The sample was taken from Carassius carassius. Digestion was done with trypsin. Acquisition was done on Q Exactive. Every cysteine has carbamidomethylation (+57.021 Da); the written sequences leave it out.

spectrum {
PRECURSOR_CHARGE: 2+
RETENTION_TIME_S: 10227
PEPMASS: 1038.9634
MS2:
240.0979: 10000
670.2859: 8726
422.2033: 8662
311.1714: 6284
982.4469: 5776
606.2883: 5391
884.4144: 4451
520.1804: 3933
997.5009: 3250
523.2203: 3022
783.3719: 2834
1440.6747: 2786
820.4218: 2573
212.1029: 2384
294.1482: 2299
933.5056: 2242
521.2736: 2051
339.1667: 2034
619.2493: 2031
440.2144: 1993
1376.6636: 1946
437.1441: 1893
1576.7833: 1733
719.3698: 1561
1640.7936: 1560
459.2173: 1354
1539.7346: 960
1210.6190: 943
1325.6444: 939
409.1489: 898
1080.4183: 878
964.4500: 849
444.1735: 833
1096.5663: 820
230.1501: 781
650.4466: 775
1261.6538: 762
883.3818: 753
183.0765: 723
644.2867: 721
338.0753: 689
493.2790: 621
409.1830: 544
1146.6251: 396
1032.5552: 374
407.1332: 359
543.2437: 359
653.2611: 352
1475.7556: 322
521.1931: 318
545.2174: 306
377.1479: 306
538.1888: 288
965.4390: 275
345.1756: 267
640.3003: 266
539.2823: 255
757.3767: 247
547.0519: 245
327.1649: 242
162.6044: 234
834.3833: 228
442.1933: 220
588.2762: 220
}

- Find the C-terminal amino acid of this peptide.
  Lysine, written K.

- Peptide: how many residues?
  Length: 18 residues.

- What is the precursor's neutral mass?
  Mass (neutral) 2075.912 Da, computed as (m/z − 1.00728) × 2.

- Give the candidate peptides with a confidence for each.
  (ac)-AS(ph)GVTVDDNVLTIFNDM(ox)K 99%

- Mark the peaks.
  183.0765 b2-H3PO4 | 230.1501 y2-CH4SO | 240.0979 b3-H3PO4 | 294.1482 y2 | 338.0753 b3 | 339.1667 b4-H3PO4 | 345.1756 y3-CH4SO | 377.1479 int. FND | 409.1489 a4 | 409.1830 y3 | 437.1441 b4 | 440.2144 b5-H3PO4 | 444.1735 int. VDDN | 459.2173 y4-CH4SO | 520.1804 b5-H2O | 523.2203 y4 | 538.1888 b5 | 539.2823 b6-H3PO4 | 606.2883 y5-CH4SO | 619.2493 b6-H2O | 653.2611 y5-NH3 | 670.2859 y5 | 719.3698 y6-CH4SO | 783.3719 y6 | 820.4218 y7-CH4SO | 883.3818 b9-H3PO4 | 884.4144 y7 | 933.5056 y8-CH4SO | 982.4469 y17^2+ | 997.5009 y8 | 1080.4183 b10 | 1096.5663 y9 | 1146.6251 y10-CH4SO | 1210.6190 y10 | 1325.6444 y11 | 1376.6636 y12-CH4SO | 1440.6747 y12 | 1539.7346 y13 | 1576.7833 y14-CH4SO | 1640.7936 y14

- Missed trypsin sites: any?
  No missed cleavages.

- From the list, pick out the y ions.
  y2, y3, y4, y5, y6, y7, y8, y9, y10, y11, y12, y13, y14 and y17.

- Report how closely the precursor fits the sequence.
  Compared with the calculated m/z (1038.9634), the error amounts to 0.0 ppm.